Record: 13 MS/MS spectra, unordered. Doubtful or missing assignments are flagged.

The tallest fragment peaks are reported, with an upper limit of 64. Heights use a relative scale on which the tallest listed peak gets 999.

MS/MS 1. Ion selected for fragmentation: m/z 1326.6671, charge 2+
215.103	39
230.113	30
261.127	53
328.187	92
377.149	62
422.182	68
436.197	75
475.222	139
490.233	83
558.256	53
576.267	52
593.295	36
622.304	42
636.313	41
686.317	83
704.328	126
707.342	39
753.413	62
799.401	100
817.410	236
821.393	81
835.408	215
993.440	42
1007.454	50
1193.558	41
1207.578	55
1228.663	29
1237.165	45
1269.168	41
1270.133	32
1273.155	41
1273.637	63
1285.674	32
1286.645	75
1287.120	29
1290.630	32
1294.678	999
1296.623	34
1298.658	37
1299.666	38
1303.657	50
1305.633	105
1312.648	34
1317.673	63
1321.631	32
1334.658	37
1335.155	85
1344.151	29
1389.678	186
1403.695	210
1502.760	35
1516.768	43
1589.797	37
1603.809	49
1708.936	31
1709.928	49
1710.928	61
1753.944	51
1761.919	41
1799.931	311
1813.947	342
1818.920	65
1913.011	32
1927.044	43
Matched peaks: no assignments
Best candidate: not identified

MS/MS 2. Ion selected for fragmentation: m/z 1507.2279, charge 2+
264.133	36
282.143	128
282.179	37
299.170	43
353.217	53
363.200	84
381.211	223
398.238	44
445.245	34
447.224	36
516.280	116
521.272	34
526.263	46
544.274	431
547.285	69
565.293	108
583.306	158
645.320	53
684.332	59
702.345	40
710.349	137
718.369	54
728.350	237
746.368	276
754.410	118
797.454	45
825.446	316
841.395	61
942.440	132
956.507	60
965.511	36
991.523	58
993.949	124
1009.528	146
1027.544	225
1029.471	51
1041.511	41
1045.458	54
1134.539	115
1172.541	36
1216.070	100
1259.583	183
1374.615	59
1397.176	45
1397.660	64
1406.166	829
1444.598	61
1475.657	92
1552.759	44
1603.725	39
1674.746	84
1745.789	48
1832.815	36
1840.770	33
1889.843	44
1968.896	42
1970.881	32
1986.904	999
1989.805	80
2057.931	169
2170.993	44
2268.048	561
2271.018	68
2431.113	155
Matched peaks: no assignments
Best candidate: no peptide assigned

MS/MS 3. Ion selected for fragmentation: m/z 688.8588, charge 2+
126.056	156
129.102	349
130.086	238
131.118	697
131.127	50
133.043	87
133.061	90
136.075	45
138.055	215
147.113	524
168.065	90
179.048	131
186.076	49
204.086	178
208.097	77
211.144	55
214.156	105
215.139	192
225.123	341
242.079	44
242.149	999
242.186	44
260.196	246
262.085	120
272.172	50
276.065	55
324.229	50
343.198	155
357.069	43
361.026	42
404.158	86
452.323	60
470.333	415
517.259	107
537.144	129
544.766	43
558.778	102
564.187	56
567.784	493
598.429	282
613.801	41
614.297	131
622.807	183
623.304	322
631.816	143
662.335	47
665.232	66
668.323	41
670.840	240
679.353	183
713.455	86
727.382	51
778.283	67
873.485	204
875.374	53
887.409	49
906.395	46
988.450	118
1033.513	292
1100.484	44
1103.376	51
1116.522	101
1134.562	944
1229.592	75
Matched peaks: no assignments
Best candidate: no peptide assigned

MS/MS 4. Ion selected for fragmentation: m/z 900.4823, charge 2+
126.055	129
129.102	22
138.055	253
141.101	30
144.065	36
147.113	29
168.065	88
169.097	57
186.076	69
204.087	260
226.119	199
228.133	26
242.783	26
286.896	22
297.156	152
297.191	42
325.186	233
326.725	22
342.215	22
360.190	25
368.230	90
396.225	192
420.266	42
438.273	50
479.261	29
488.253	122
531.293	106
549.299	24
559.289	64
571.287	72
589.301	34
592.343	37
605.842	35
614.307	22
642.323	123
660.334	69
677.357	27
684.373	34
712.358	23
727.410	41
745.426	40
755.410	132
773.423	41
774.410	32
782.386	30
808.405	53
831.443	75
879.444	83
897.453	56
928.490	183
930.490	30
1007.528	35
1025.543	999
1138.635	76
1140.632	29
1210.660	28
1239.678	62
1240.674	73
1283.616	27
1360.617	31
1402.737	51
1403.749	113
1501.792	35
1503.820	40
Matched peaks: no assignments
Best candidate: no peptide assigned

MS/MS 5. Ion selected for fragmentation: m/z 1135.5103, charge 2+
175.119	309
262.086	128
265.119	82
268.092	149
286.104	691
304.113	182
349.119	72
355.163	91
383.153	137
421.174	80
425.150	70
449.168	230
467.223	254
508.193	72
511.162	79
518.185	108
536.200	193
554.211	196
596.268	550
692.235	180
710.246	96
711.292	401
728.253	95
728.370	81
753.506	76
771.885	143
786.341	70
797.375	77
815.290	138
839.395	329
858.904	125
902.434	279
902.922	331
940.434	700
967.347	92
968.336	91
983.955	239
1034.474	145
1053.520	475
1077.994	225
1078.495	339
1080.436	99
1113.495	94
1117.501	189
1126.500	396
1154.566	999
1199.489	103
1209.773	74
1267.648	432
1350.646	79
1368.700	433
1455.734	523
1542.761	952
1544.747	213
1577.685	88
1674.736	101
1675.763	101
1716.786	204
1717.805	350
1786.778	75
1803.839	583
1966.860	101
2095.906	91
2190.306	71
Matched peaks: no assignments
Best candidate: no reliable match

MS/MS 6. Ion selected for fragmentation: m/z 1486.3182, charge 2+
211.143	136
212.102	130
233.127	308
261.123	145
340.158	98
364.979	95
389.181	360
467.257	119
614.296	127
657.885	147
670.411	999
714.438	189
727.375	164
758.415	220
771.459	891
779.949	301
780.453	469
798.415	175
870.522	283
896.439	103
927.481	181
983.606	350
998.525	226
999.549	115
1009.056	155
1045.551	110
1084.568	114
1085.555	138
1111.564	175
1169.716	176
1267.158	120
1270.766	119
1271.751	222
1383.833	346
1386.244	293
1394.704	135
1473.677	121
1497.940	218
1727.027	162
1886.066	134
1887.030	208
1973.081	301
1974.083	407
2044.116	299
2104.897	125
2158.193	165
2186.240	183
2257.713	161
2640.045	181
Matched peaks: no assignments
Best candidate: unknown

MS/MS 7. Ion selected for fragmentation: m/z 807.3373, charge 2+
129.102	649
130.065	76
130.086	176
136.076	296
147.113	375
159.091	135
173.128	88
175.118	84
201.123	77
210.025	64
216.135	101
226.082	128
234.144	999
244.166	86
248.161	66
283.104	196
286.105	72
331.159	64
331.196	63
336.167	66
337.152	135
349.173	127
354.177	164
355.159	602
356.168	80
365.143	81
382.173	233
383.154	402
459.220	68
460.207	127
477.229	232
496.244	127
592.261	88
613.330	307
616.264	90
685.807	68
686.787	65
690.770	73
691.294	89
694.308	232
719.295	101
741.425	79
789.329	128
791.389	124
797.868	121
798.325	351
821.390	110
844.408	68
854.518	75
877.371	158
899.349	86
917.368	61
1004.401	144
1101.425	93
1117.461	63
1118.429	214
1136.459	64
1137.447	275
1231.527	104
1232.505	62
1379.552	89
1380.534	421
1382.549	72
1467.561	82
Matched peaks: no assignments
Best candidate: unidentified

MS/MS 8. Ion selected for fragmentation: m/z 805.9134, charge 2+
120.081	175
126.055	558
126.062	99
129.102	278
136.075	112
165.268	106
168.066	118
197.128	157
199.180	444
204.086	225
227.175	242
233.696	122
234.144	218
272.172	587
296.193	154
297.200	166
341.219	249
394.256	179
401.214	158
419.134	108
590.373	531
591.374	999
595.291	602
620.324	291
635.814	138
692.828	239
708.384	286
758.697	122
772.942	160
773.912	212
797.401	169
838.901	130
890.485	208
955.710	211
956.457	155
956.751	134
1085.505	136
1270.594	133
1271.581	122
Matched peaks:
y2: 272.172
y3: 401.214
y5: 595.291
y6: 708.384
y9: 1085.505
y11: 1270.594
y11(2+): 635.814
y12(2+): 692.828
b2: 227.175
b3: 341.219
y8-CH4SO: 890.485
b4-H2O: 394.256
a2: 199.180
prec-CH4SO(2+): 773.912
prec-NH3(2+): 797.401
y11 M+1: 1271.581
Best candidate: LINANMM(ox)VLGHEPR
ID confidence: uncertain
Competing matches: LINANM(ox)MVLGHEPR (uncertain)

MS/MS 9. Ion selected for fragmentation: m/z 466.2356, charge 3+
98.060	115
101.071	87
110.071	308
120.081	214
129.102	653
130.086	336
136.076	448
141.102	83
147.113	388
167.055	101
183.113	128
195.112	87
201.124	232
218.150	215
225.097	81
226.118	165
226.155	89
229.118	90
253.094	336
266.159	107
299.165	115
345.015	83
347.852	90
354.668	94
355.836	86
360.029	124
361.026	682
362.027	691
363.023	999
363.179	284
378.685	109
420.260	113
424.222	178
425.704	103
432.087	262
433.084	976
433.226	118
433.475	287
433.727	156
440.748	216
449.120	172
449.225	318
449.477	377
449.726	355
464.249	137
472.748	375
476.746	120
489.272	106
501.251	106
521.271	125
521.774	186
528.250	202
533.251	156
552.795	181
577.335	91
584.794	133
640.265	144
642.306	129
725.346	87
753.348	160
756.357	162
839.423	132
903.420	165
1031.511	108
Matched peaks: no assignments
Best candidate: unidentified

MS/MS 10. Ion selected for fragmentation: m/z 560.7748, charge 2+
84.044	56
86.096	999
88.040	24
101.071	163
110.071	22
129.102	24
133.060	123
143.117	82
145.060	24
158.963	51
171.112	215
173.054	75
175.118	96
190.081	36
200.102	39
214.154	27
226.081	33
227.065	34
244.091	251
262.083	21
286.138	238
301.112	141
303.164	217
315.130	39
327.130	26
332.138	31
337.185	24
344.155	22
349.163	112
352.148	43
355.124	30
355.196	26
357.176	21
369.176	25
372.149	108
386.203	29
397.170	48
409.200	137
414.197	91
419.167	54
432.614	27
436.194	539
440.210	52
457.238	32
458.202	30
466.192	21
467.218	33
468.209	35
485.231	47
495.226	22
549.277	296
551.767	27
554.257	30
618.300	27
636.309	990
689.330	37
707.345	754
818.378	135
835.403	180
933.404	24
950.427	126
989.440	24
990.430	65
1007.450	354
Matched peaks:
y1: 175.118
y5: 707.345
y7: 950.427
b1: 171.112
b3: 414.197
y5-H2O: 689.330
y7-NH3: 933.404
b3-NH3: 397.170
a1: 143.117
a3: 386.203
prec-H2O(2+): 551.767
immonium E-H2O: 84.044
immonium Q: 101.071
Best candidate: (ac)-KNEM(ox)EKQR
ID confidence: probable
Competing matches: GDLQSQAM(ox)VR (outside chance)
Molecular formula: C44H77N15O17S; Bond coverage: 3 of 7

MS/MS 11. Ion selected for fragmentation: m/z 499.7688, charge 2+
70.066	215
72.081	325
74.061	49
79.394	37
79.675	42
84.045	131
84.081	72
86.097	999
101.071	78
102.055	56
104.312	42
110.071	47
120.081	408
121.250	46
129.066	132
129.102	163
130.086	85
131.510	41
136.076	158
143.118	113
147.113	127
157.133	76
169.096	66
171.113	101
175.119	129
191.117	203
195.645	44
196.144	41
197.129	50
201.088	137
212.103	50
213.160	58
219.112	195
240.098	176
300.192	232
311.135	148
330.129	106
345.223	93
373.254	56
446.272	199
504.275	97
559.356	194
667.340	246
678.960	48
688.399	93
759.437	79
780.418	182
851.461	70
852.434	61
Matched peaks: no assignments
Best candidate: no peptide assigned

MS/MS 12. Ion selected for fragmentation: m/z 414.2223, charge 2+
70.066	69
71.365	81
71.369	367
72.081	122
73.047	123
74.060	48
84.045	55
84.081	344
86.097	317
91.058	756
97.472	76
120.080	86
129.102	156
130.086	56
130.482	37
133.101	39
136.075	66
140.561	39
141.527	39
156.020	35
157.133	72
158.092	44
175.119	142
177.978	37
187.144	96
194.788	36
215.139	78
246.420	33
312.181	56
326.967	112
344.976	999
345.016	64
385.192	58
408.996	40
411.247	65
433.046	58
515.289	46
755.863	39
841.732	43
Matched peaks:
y1: 175.119
y2: 312.181
y3: 411.247
y1-NH3: 158.092
a2: 157.133
immonium V: 72.081
immonium L/I: 86.097
Best candidate: ALC(cam)AVHR via the M+1 peak
ID confidence: secure
Competing matches: none close
Molecular formula: C34H59N13O9S; Bond coverage: 3 of 6

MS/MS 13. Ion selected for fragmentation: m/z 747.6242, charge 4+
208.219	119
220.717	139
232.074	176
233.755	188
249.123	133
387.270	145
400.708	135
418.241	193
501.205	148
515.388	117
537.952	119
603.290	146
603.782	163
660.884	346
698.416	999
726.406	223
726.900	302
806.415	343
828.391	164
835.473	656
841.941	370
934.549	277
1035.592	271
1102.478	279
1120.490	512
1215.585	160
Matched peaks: no assignments
Best candidate: none found

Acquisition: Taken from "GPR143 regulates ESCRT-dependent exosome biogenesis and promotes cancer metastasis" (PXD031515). The analysed material came from Homo sapiens. Exosome lysates or anti-FLAG immunoprecipitates separated by SDS-PAGE, Coomassie-stained, gel slices in-gel trypsin digested; nano C18 reverse-phase 120 min gradient on Q Exactive Plus, top-15 HCD data-dependent acquisition.